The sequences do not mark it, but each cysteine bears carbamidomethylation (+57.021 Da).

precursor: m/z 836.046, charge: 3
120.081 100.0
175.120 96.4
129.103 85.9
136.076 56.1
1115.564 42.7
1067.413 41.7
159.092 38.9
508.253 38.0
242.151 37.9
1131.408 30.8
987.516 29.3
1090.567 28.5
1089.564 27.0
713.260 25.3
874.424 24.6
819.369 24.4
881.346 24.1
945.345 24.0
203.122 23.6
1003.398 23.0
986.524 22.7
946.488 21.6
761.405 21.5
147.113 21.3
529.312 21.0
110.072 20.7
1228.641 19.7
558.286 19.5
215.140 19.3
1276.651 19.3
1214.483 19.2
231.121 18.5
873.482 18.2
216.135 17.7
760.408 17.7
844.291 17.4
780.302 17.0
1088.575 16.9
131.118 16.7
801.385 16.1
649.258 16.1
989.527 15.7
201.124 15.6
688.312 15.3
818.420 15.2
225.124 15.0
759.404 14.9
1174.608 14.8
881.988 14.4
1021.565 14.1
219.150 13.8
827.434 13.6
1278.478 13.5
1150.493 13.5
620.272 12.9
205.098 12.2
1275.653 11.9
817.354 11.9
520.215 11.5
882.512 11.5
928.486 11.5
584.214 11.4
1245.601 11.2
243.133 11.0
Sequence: IQSVKTEAEELFGETMEM[Oxidation]M[Oxidation]DR
Estimated probability: 99%
Formula: C103H168N26O40S3
Monoisotopic mass: 2505.1073 Da
Share of listed intensity explained: 40%
Bonds covered: 10 of 20
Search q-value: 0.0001
Source protein: Laminin subunit beta-3 (LAMB3, Q13751)
Position in protein: 1105-1125
Species: Homo sapiens
Labelled peaks:
120.081 100.0 imm(F)
175.120 96.4 y1
129.103 85.9 ?
136.076 56.1 ?
1115.564 42.7 b10
1067.413 41.7 y9-CH4SO
159.092 38.9 ?
508.253 38.0 ?
242.151 37.9 b2
1131.408 30.8 y9
987.516 29.3 ?
1090.567 28.5 ?
1089.564 27.0 ?
713.260 25.3 y5
874.424 24.6 ?
819.369 24.4 ?
881.346 24.1 y7-CH4SO
945.345 24.0 y7
203.122 23.6 ?
1003.398 23.0 ?
986.524 22.7 b9
946.488 21.6 ?
761.405 21.5 ?
147.113 21.3 ?
529.312 21.0 ?
110.072 20.7 ?
1228.641 19.7 b11
558.286 19.5 b10++
215.140 19.3 ?
1276.651 19.3 ?
1214.483 19.2 y10-CH4SO
231.121 18.5 ?
873.482 18.2 ?
216.135 17.7 ?
760.408 17.7 ?
844.291 17.4 y6
780.302 17.0 y6-CH4SO
1088.575 16.9 ?
131.118 16.7 ?
801.385 16.1 ?
649.258 16.1 y5-CH4SO
989.527 15.7 ?
201.124 15.6 ?
688.312 15.3 ?
818.420 15.2 ?
225.124 15.0 b2-NH3
759.404 14.9 ?
1174.608 14.8 ?
881.988 14.4 ?
1021.565 14.1 ?
219.150 13.8 ?
827.434 13.6 ?
1278.478 13.5 y10
1150.493 13.5 ?
620.272 12.9 ?
205.098 12.2 ?
1275.653 11.9 ?
817.354 11.9 ?
520.215 11.5 y4-CH4SO
882.512 11.5 ?
928.486 11.5 ?
584.214 11.4 y4
1245.601 11.2 ?
243.133 11.0 ?

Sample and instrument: Taxon: Homo sapiens. Protein cleavage by trypsin. MS/MS acquired on Q Exactive HF.